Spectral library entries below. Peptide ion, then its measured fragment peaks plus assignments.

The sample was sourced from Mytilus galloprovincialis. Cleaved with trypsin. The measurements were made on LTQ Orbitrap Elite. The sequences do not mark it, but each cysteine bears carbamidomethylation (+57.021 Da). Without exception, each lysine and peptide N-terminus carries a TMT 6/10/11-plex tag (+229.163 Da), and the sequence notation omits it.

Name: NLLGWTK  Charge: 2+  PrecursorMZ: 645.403
110.071:7
120.081:4
136.076:4
159.092:2 (W immonium)
173.150:3
175.119:3
175.156:2
186.153:3
188.160:7
189.097:1
229.167:3
230.170:52 (tag ion)
248.180:7
253.241:71
257.255:100
259.262:6
259.274:96
273.212:3
274.187:5
316.218:7 (a1)
330.270:3
331.217:3
343.254:2
344.213:29 (b1)
345.196:2
351.311:3
376.276:19 (y1)
429.302:17 (a2)
457.297:28 (b2)
473.468:2
475.551:2
477.323:14 (y2)
489.359:3
516.515:2
531.295:2
542.387:2 (a3)
563.298:2
570.381:20 (b3)
608.255:1
627.402:18 (b4)
632.505:2
647.380:2
663.399:7 (y3)
676.381:2
720.423:30 (y4)
723.438:2
785.487:8 (a5)
786.325:2
813.478:5 (b5)
833.507:24 (y5)
843.496:2
860.278:2
914.523:4 (b6)
932.535:2
946.589:8 (y6)
1060.625:8
1113.666:2
1114.641:6
1118.645:2
1131.674:10
1132.671:50
1134.677:9
1135.680:10
1277.994:2
Match confidence: 0.99

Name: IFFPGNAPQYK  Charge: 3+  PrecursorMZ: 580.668
120.081:53 (F immonium)
125.878:18
139.680:17
175.119:51
204.216:17
218.706:17
226.118:21
230.169:70 (tag ion)
235.354:17
240.281:19
251.247:74
252.957:23
255.260:70
257.255:85
259.274:95
259.639:17
269.848:18
303.508:21
311.991:18
343.254:47 (b1)
344.832:18
373.264:17
376.277:32 (y1)
408.356:21
430.091:19
461.677:22
490.322:70 (b2)
503.829:22
506.871:27
525.504:20
529.157:22
530.481:22
539.339:42 (y2)
562.101:20
588.924:23
592.029:24
594.766:28
596.847:25
616.333:23
620.321:25
637.393:89 (b3)
638.348:52
667.395:49 (y3)
675.697:23
699.722:22
709.210:25
718.693:24
737.815:24
749.641:27
764.453:76 (y4)
846.749:25
909.425:40
913.663:31
924.186:24
943.977:36
976.544:71 (b7)
993.328:26
1001.519:43
1002.518:100
1028.204:28
1097.470:29
1362.071:29
1546.504:33
1690.794:34
Match confidence: 0.99

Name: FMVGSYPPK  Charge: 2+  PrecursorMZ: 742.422
136.076:13 (Y immonium)
230.170:65 (tag ion)
238.303:6
248.181:6
253.242:84
256.012:6
257.255:81
259.274:100
269.807:7
285.501:8
312.626:8
346.308:6
349.244:22 (a1)
376.275:32 (y1)
377.238:31 (b1)
378.909:6
387.637:7
413.256:7
437.486:7
446.695:8
467.665:7
473.330:29 (y2)
508.280:43 (b2)
518.574:6
524.253:7
539.133:7
557.294:6
567.660:8
569.377:8
569.603:11
570.381:60 (y3)
579.512:6
599.232:8
604.432:6
607.349:18 (b3)
614.964:8
664.370:26 (b4)
680.377:8
681.896:8
722.411:8
723.407:27 (a5)
738.103:6
751.402:56 (b5)
820.800:8
831.363:8
851.091:8
877.496:16 (y6)
886.471:13 (a6)
914.462:19 (b6)
954.448:8
976.571:9 (y7)
977.042:9
982.293:8
1025.875:11
1063.198:8
1113.021:10
1280.559:10
1344.463:10
1361.756:10
1384.701:9
1398.666:11
1409.777:11
1460.107:8
1474.009:10
Match confidence: 0.99

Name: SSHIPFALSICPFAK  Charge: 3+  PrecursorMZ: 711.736
101.371:5
110.071:20 (H immonium)
120.081:13 (F immonium)
133.043:5 (C(cam) immonium)
136.076:8
186.967:5
217.133:25 (int(PF-CO))
229.816:5
230.170:34 (tag ion)
245.129:11 (int(PF))
248.181:14
251.247:44
257.255:49
259.262:7
261.268:54
296.021:5
302.182:5
316.166:15 (int(PFA))
376.276:25 (y1)
394.527:5
401.412:5
403.200:5
404.235:10 (b2)
447.314:17 (y2)
465.182:5
507.848:5
513.298:15 (a3)
541.292:85 (b3)
543.617:5
578.861:5
594.381:15 (y3)
624.361:6
626.383:15 (a4)
651.450:5
654.375:100 (b4)
690.383:5
691.433:85 (y4)
700.365:5
723.215:6
786.873:6
815.421:6
851.463:29 (y5)
865.299:6
874.995:5
896.458:7
898.497:6 (b6)
902.482:5
945.514:7
967.318:6
969.511:6
971.256:6
1005.237:6
1006.986:6
1111.503:8
1262.884:7
1304.114:7
1345.072:6
1371.388:6
1416.992:6
1448.481:7
1471.104:7
1707.358:6
1787.204:8
1941.976:7
Match confidence: 0.99

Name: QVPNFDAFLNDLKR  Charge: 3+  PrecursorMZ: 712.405
107.752:8
110.071:38
120.081:43 (F immonium)
136.076:19
173.149:8
174.684:8
175.119:18 (y1)
212.103:13
230.170:70 (tag ion)
248.181:29
253.242:91
257.255:89
261.268:100
288.203:26
319.918:10
330.235:8 (a1)
358.229:52 (b1)
359.171:8 (int(PNF))
411.432:8
427.530:8
429.303:12 (a2)
457.297:41 (b2)
467.046:8
474.197:8 (int(PNFD))
477.903:8
531.333:10
566.327:8
573.377:12
577.270:13
641.332:8
668.390:15 (b4)
669.999:10
694.396:23
734.844:9
810.778:9
813.462:13
825.468:16
865.549:9
874.519:11 (y5)
898.145:10
930.479:15 (b6)
948.318:11
1006.094:10
1050.598:11
1089.489:11
1148.591:9 (b8)
1187.717:12 (y8-H2O)
1205.718:33 (y8)
1214.291:11
1247.525:10
1256.375:11
1270.626:13
1279.171:12
1395.611:11
1454.151:14
1522.785:23
1555.564:14
1563.318:11
1566.989:13
1679.903:22
1812.854:17
1814.150:13
1833.517:14
1992.219:16
Match confidence: 0.99